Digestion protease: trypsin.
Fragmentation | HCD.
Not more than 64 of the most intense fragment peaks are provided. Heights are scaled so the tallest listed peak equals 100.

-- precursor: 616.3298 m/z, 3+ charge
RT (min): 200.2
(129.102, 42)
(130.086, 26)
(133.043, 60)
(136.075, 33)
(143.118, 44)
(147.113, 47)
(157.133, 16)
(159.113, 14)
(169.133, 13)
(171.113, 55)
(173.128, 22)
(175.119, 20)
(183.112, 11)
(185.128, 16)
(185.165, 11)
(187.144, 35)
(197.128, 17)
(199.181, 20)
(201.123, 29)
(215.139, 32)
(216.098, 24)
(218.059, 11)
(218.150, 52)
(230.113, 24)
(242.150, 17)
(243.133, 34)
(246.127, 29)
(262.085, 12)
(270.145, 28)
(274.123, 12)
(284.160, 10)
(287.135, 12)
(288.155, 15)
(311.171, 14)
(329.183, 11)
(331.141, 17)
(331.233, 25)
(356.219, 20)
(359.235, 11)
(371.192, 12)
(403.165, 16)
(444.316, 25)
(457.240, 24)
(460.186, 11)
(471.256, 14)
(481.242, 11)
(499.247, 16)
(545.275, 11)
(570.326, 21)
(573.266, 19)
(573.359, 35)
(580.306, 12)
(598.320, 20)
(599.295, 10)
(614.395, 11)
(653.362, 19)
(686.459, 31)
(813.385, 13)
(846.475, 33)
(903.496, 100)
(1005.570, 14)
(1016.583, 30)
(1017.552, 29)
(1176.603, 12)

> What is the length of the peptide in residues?
Its length is 17 residues.

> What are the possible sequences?
VAASQLTC(cam)LGC(cam)LELIAK
Chance of being right: 99%

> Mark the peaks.
129.102 → y1-H2O
130.086 → y1-NH3
133.043 → imm C(cam)
143.118 → a2
147.113 → y1
157.133 → int IA-CO
171.113 → b2
185.128 → int IA
187.144 → int LT-CO
197.128 → int LT-H2O
201.123 → y2-NH3
215.139 → int LT
216.098 → int SQ
218.059 → int GC(cam)
218.150 → y2
230.113 → int AAS
242.150 → b3
243.133 → int LE
246.127 → int C(cam)L-CO
262.085 → int TC(cam)
274.123 → int C(cam)L
287.135 → int ASQ
311.171 → b4-H2O
329.183 → b4
331.141 → int C(cam)LG
331.233 → y3
356.219 → int LEL
403.165 → int C(cam)LE
444.316 → y4
457.240 → b5
460.186 → int GC(cam)LE
570.326 → b6
573.359 → y5
653.362 → b7-H2O
813.385 → b8-H2O
846.475 → y7
903.496 → y8
1016.583 → y9
1176.603 → y10

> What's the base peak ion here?
That's y8 at m/z 903.496, in other words the last 8 residues (GCLELIAK), charge 1+.